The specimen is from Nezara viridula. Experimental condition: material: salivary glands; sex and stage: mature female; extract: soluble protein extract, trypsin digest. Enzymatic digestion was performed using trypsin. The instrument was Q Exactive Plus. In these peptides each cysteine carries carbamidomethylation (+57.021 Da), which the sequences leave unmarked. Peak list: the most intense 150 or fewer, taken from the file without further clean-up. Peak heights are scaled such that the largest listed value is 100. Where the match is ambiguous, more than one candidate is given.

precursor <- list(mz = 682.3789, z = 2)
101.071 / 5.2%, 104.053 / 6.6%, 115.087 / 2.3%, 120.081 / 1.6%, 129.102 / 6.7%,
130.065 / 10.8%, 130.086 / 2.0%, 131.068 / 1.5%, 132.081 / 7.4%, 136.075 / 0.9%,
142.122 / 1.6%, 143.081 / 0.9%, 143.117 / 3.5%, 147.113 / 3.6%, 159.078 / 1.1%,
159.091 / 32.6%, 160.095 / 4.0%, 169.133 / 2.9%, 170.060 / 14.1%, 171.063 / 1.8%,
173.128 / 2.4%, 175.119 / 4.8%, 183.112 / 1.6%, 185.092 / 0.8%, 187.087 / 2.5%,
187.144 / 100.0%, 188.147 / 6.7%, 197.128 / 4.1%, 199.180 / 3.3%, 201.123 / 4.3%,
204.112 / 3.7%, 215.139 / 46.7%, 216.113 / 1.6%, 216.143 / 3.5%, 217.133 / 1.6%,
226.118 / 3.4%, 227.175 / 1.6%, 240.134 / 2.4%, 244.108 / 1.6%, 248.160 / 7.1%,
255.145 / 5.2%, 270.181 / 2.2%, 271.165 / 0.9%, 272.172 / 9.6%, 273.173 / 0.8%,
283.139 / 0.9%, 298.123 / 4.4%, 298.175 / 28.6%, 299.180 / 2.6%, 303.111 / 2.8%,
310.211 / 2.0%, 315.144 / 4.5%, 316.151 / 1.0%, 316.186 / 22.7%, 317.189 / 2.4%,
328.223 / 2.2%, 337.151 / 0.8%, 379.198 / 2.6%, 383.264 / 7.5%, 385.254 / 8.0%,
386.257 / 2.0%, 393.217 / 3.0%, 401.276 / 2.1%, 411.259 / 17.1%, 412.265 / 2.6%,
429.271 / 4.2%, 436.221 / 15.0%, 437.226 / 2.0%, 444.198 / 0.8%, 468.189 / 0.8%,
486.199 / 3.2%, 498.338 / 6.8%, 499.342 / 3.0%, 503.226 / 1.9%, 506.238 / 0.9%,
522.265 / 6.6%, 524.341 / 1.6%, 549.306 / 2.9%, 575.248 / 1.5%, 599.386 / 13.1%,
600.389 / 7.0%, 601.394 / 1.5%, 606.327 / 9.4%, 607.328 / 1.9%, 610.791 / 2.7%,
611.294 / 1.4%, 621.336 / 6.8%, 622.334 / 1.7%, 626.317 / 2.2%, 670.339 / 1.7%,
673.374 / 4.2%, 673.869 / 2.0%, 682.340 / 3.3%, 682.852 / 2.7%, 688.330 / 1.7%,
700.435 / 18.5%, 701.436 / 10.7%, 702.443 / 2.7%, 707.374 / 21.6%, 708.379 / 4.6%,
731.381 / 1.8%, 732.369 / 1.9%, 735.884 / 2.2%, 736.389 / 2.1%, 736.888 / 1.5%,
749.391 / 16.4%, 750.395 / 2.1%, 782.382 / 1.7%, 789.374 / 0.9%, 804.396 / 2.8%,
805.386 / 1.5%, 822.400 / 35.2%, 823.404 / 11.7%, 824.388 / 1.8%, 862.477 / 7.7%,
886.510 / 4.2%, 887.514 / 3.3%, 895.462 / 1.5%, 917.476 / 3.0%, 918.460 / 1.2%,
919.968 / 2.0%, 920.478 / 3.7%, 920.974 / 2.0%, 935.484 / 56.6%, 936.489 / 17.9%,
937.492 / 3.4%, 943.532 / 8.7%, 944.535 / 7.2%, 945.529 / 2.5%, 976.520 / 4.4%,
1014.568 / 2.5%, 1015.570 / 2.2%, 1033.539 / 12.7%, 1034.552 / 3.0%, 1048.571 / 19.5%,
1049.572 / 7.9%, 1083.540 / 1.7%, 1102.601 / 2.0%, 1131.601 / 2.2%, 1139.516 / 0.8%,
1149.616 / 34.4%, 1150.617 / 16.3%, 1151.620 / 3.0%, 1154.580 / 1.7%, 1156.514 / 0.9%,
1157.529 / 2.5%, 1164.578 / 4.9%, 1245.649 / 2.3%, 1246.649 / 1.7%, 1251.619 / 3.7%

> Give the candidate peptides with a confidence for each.
1. TLTIIDTGIGMTK, probability 0.99

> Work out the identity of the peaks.
147.113 -> y1, 248.160 -> y2, 379.198 -> y3, 436.221 -> y4, 549.306 -> y5, 606.327 -> y6, 707.374 -> y7, 822.400 -> y8, 935.484 -> y9, 1048.571 -> y10, 1149.616 -> y11, 215.139 -> b2, 316.186 -> b3, 429.271 -> b4, 129.102 -> y1-H2O, 130.086 -> y1-NH3, 804.396 -> y8-H2O, 917.476 -> y9-H2O, 918.460 -> y9-NH3, 1131.601 -> y11-H2O, 197.128 -> b2-H2O, 298.175 -> b3-H2O, 411.259 -> b4-H2O, 524.341 -> b5-H2O, 187.144 -> a2, 401.276 -> a4, 673.374 -> precursor-H2O 2+, 159.078 -> int TG, 199.180 -> int II-CO, 227.175 -> int II, 310.211 -> int LTI-H2O, 328.223 -> int LTI, 104.053 -> imm. M, 188.147 -> a2 isotope, 216.143 -> b2 isotope, 299.180 -> b3-H2O isotope, 317.189 -> b3 isotope, 412.265 -> b4-H2O isotope, 437.226 -> y4 isotope, 607.328 -> y6 isotope, 708.379 -> y7 isotope, 823.404 -> y8 isotope, 936.489 -> y9 isotope, 937.492 -> y9 2nd isotope, 1049.572 -> y10 isotope, 1150.617 -> y11 isotope, 1151.620 -> y11 2nd isotope
Probable second peptide in the scan: WQEKPQGSSAGWTTLLPR, 3+, precursor 681.36. Ions: 175.119 -> y1, 272.172 -> y2, 315.144 -> b2, 385.254 -> y3, 498.338 -> y4, 599.386 -> y5, 700.435 -> y6, 886.510 -> y7, 943.532 -> y8, 1014.568 -> y9, 1245.649 -> y12